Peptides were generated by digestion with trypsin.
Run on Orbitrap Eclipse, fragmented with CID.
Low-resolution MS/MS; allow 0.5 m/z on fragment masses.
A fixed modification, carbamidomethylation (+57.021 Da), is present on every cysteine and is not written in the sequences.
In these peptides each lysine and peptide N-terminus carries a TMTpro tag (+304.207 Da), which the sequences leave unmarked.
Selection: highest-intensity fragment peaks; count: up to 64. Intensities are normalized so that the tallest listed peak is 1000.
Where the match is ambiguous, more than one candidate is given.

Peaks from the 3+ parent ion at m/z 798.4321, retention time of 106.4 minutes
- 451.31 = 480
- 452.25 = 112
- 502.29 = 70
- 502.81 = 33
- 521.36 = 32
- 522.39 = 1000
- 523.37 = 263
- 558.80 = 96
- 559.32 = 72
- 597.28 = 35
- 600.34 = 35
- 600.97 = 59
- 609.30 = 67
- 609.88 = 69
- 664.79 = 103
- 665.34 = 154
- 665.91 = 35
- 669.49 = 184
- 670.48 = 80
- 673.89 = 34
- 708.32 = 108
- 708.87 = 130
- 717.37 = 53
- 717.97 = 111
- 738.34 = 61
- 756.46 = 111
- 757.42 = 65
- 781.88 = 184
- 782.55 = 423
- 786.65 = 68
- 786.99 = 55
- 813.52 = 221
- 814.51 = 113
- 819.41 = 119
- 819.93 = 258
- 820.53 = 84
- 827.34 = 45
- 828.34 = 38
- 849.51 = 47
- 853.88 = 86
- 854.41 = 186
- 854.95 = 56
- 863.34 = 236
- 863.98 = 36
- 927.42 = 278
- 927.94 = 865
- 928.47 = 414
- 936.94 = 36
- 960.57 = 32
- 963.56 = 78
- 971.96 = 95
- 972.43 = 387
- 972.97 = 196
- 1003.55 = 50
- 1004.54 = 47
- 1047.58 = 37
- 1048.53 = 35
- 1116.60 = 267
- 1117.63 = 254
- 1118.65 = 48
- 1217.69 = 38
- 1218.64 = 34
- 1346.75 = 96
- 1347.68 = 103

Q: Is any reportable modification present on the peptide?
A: Modifications to report: none.

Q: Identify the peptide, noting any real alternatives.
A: GVGDLADAITESFGSFAK, 99%

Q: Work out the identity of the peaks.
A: y1 = 451.31 | y1 isotope = 452.25 | y2 = 522.39 | y2 isotope = 523.37 | b9++ = 558.80 | b10-H2O++ = 600.34 | b10++ = 609.30 | b11-H2O++ = 664.79 | y3 = 669.49 | y3 isotope = 670.48 | b11++ = 673.89 | b12-H2O++ = 708.32 | b12++ = 717.37 | y4 = 756.46 | y4 isotope = 757.42 | b13-H2O++ = 781.88 | y5 = 813.52 | y5 isotope = 814.51 | b14++ = 819.41 | b15-H2O++ = 853.88 | b15++ = 863.34 | b16-H2O++ = 927.94 | y6 = 960.57 | b17++ = 972.43 | b8 = 1003.55 | y7 = 1047.58 | b9 = 1116.60 | b10 = 1217.69 | b10 isotope = 1218.64 | b11 = 1346.75

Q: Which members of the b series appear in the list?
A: b8, b9, b10, b11, b12, b14, b15 and b17.

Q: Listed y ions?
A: y1, y2, y3, y4, y5, y6 and y7.

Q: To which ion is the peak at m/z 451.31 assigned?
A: mz=451.31; ion=y1; description=the last residue (K), charge 1+

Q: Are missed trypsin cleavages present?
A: It has none.